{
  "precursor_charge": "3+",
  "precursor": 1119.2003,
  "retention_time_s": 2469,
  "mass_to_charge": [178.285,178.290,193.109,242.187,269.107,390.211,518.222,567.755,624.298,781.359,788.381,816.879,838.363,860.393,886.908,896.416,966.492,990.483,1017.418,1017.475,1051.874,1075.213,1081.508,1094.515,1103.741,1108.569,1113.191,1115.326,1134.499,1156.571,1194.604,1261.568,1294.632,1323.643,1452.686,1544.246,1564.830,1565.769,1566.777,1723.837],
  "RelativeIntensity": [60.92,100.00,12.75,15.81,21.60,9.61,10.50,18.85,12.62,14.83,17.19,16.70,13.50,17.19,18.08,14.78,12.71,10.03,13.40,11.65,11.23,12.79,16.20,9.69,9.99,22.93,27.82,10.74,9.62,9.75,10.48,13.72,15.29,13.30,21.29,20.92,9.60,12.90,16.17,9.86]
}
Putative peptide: HMTADAAAHEVIEGQASALEELDDE[Methyl]YLKER
Confidence: 0.15
Not ruled out: HMTADAAAHEVIEGQASALEELDDEYLKE[Methyl]R, probability 0.15; HMTADAAAHEVIEGQASALEELDD[Methyl]EYLKER, probability 0.05
Positional isomers that this scan does not fully resolve.
Annotation for the leading candidate: 242.187 is internal LK; 269.107 is b2; 518.222 is b10^2+; 567.755 is b11^2+; 624.298 is b12^2+; 781.359 is b15^2+; 816.879 is b16^2+; 860.393 is b17^2+; 886.908 is b18-18^2+; 966.492 is y7; 990.483 is y17^2+; 1017.418 is b10-18; 1081.508 is y8; 1113.191 is precursor-18^3+; 1134.499 is b11; 1194.604 is y9; 1323.643 is y10; 1452.686 is y11; 1544.246 is y28^2+; 1565.769 is y12; 1566.777 is y12 M+1; 1723.837 is y14

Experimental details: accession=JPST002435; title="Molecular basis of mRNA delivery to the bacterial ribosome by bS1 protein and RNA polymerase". The material is from Escherichia coli. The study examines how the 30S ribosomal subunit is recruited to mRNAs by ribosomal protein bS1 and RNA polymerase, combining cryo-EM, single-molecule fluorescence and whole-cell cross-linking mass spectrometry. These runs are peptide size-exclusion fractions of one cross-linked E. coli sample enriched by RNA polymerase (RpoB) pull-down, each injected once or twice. The sample: fraction: peptide SEC fraction 6. The enzyme used for digestion was trypsin. For these measurements the instrument was Orbitrap Fusion Lumos and fragmentation was done by HCD.